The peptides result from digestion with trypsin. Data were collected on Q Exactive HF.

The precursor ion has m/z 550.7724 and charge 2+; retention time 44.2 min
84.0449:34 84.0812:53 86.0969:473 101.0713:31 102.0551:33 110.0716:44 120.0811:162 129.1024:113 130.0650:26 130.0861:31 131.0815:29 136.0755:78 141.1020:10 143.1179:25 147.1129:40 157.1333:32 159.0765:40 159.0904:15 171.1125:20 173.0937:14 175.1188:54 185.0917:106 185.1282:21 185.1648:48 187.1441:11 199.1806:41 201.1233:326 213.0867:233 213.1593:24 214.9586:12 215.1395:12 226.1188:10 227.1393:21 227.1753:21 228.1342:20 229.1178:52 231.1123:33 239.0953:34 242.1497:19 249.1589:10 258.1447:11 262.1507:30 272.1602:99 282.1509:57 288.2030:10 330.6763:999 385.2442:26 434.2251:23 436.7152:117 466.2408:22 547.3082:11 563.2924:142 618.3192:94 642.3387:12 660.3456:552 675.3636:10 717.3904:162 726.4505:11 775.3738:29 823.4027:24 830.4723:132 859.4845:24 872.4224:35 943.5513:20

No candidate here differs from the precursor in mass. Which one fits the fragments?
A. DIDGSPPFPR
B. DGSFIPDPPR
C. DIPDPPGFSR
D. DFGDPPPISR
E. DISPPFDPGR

C, sequence DIPDPPGFSR.

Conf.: very high
Matched peaks: 86.0969: immonium L/I | 120.0811: immonium F | 175.1188: y1 | 185.0917: internal PD-CO | 201.1233: a2 | 213.0867: internal PD | 229.1178: b2 | 262.1507: y2 | 282.1509: y5²⁺ | 330.6763: y6²⁺ | 436.7152: y8²⁺ | 466.2408: y4 | 563.2924: y5 | 642.3387: y6-H2O | 660.3456: y6 | 775.3738: y7 | 872.4224: y8